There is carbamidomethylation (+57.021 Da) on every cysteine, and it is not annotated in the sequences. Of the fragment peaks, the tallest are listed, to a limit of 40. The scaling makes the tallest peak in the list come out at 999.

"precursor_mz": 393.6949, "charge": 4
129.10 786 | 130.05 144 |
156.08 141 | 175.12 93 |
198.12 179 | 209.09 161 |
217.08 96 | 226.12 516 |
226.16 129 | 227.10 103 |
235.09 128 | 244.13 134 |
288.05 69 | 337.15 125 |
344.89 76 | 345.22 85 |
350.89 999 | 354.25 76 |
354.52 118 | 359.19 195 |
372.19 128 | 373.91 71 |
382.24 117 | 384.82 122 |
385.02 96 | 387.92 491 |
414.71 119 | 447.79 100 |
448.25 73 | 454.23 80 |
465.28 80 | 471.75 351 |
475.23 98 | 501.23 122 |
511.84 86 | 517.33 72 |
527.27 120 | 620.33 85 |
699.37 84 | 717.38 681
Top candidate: DKQEEPQPKKESE (99%)
PTMs: none
Formula: C65H106N18O27
Theoretical neutral mass: 1570.7475 Da
Precursor error: +1.9 ppm
Share of listed intensity explained: 41%
Bond coverage: 7 of 12
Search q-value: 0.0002
Protein: SWI/SNF-related matrix-associated actin-dependent regulator of chromatin subfamily E member 1-like isoform X1 (LOC113500358, A0A7E5W8B8)
Species: Trichoplusia ni
Precursor neutral mass: 1570.750 Da
Order not fixed by the main ion series: D1-K2, P6-Q7, K9-E11, S12-E13
Identified fragments: 130.05 (y1-H2O); 217.08 (y2-H2O); 226.12 (b2-H2O); 227.10 (b2-NH3); 235.09 (y2); 244.13 (b2); 354.25 (internal-PKK); 359.19 (y6^2+); 372.19 (b3); 414.71 (y7-NH3^2+); 471.75 (y8^2+); 501.23 (b4); 527.27 (y9-H2O^2+); 620.33 (y5); 699.37 (y6-H2O); 717.38 (y6)

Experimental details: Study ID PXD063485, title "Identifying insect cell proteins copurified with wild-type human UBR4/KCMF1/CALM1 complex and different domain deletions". The sample analysed here came from Trichoplusia ni. Recorded for this sample: strain: High Five cells; material: purified recombinant human UBR4/KCMF1/CALM1 complex with copurified insect proteins; extract: HisTrap affinity and size-exclusion purification. The proteins had been digested by Asp-N. Acquisition: HCD on Orbitrap Exploris 480.